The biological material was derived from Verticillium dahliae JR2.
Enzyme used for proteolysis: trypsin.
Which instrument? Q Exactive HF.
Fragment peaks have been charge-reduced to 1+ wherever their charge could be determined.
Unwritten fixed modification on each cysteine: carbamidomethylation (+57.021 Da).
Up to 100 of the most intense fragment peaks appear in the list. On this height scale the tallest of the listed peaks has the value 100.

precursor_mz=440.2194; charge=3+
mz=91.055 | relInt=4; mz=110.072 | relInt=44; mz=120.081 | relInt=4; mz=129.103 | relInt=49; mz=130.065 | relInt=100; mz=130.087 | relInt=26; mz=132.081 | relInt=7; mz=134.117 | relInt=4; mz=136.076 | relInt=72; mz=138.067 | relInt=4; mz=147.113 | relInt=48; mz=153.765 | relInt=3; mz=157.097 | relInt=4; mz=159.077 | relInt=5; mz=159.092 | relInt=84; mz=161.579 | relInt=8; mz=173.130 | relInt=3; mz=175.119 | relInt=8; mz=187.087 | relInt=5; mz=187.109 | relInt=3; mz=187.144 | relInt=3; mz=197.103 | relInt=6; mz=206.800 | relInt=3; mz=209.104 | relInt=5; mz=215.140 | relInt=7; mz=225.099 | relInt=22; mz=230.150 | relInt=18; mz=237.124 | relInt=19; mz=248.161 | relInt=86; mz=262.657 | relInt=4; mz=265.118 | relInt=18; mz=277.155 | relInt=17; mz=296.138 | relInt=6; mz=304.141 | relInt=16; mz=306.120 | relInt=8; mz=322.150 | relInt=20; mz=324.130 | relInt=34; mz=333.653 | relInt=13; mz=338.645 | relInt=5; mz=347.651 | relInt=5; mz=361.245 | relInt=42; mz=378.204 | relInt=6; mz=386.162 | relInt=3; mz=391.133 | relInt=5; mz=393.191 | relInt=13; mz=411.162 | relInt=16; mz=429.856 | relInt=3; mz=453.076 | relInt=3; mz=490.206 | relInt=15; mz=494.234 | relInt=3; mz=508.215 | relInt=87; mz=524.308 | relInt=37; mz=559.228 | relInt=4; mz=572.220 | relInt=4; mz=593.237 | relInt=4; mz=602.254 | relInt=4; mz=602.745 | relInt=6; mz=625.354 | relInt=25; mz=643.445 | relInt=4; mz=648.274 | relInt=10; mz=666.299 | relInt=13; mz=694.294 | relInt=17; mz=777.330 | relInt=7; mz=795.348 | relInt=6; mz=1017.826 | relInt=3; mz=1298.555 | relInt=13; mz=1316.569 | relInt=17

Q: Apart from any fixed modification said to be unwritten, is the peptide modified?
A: No, nothing to report.

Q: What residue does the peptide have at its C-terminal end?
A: The residue is lysine (K).

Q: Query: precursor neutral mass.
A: Result 1317.636 Da; calc: (m/z − 1.00728) × 3.

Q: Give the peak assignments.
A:
110.072	imm H
129.103	y1-H2O
130.087	y1-NH3
136.076	imm Y
147.113	y1
157.097	a2
159.092	imm W
161.579	b3²⁺
187.144	int(LT-CO)
197.103	int(SH-CO)
209.104	int(HA)
215.140	int(LT)
225.099	int(SH)
230.150	y2-H2O
237.124	int(TY-CO)
248.161	y2
262.657	y4²⁺
265.118	int(TY)
277.155	int(YL)
296.138	int(SHA)
304.141	b3-H2O
322.150	b3
324.130	int(HAD)
338.645	b6-H2O²⁺
347.651	b6²⁺
361.245	y3
378.204	int(TYL)
393.191	b4
411.162	int(SHAD)
490.206	b5-H2O
508.215	b5
524.308	y4
625.354	y5
666.299	a6
694.294	b6
777.330	b7-H2O
795.348	b7

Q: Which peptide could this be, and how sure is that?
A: PSHADWTYLTK - very strong, 99%

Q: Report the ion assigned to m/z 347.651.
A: Peak at m/z 347.651, assigned b6²⁺: the first 6 residues (PSHADW), charge 2+.

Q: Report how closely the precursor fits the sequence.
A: Error in ppm: +0.8 (calculated m/z 440.2191).